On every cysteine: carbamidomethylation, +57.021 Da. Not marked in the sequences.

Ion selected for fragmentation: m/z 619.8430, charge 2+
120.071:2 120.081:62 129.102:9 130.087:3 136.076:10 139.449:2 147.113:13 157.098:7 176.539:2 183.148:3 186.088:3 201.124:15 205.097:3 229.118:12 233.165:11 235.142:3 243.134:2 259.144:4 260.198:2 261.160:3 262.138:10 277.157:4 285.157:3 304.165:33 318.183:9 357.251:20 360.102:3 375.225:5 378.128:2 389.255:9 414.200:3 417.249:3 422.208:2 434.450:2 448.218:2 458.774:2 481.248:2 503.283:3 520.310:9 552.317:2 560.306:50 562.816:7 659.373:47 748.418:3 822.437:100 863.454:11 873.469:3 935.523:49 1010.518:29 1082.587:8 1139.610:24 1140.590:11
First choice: VGFLYVGQLDK
ID confidence: 0.99
Other contenders: none found
Modified residues: none
Theoretical neutral mass: 1237.6707 Da
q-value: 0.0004
Protein: mRNA-capping enzyme (LOC113501037, A0A7E5WAY4)
Residues: 492-502
Organism: Trichoplusia ni
Neutral mass: 1237.671 Da
Order not fixed by the main ion series: none
Peaks accounted for: 120.08 [imm. F]; 129.10 [a2]; 130.09 [y1-NH3]; 136.08 [imm. Y]; 147.11 [y1]; 157.10 [b2]; 186.09 [internal GQ]; 201.12 [internal LD-CO]; 205.10 [internal GF]; 229.12 [internal LD]; 233.17 [internal FL-CO]; 261.16 [internal FL]; 262.14 [y2]; 277.16 [internal LY]; 285.16 [internal VGQ]; 304.17 [b3]; 318.18 [internal GFL]; 375.23 [y3]; 389.26 [a4]; 414.20 [internal GQLD]; 417.25 [b4]; 448.22 [internal YVGQ]; 481.25 [internal GFLY]; 503.28 [y4]; 560.31 [y5]; 659.37 [y6]; 822.44 [y7]; 935.52 [y8]; 1082.59 [y9]; 1139.61 [y10]

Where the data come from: The study's record names Spodoptera frugiperda and Trichoplusia ni. Recorded for this sample: strain: High Five; material: cells; extract: tryptic peptides, high pH reversed-phase prefractionated; method: MaxQuant Andromeda peak list, HCD FTMS. Digestion: trypsin. Charge deconvolution was applied to those fragments whose charge was readable.